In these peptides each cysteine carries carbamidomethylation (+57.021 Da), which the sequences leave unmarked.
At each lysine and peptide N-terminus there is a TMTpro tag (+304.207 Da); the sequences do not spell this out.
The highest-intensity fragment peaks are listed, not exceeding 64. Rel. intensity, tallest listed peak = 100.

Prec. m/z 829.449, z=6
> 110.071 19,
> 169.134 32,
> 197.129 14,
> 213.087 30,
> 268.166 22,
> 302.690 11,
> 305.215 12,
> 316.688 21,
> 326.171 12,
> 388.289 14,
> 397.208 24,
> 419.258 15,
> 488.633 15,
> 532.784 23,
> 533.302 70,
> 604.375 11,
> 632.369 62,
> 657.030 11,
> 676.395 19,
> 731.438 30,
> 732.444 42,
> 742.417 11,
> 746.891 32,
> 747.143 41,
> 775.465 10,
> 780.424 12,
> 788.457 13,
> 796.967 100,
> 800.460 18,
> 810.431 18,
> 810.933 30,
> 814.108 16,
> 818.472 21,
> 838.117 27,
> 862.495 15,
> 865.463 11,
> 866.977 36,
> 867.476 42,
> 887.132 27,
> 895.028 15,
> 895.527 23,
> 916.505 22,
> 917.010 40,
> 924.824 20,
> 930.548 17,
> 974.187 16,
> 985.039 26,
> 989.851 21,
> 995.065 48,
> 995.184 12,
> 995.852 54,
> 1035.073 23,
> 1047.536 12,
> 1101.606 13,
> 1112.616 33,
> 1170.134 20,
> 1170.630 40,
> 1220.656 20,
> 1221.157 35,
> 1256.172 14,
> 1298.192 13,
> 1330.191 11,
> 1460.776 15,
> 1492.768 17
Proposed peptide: NNVVSVNKEPVAEPDIM[Oxidation]ATN[Deamidated]GVVHVITNVLQPPANRPQER
Confidence in the match: tentative
Also possible: NNVVSVNKEPVAEP[Oxidation]DIMATN[Deamidated]GVVHVITNVLQPPANRPQER, doubtful
The fragments leave the site open.
Protein match: Transforming growth factor-beta-induced protein ig-h3 (TGFBI, Q15582) | Position in protein: 603-642 | Measured neutral mass: 4970.650 Da
Explained peaks (top candidate): 110.071 immonium H, 169.134 int. PV-CO, 197.129 int. PV, 213.087 int. PD, 268.166 int. PVA, 305.215 intact tag, 326.171 int. EPV, 397.208 int. EPVA, 419.258 b1, 532.784 y9++, 533.302 b2, 604.375 a3, 632.369 b3, 657.030 y17+++, 676.395 int. NKE, 731.438 b4, 732.444 b8++, 775.465 int. VNKE, 780.424 y21+++, 788.457 b9-NH3++, 796.967 b9++, 800.460 b5-H2O, 810.431 y14++, 810.933 y14++ iso1, 814.108 y22+++, 818.472 b5, 866.977 y15++, 867.476 y15++ iso1, 895.028 b11++, 895.527 b11++ iso1, 916.505 y16++, 917.010 y16++ iso1, 930.548 b12++, 985.039 y17++, 995.065 b13++, 995.184 y27+++, 1035.073 b14-NH3++, 1112.616 y20++, 1170.134 y21++, 1170.630 y21++ iso1, 1220.656 y22++, 1221.157 y22++ iso1, 1256.172 y23++

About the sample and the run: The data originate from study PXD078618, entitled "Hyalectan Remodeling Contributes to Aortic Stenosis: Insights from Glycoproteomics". Sample origin: Homo sapiens. Conditions of this sample: material: aortic valve leaflet; extract: guanidine HCl extract, glycopeptide enriched (HILIC-Z); multiplexed groups: control valve, noncalcified and calcified regions of diseased valve, pooled reference. The protease here was trypsin. Mass spectrometer: Orbitrap Ascend. Fragmentation method: HCD.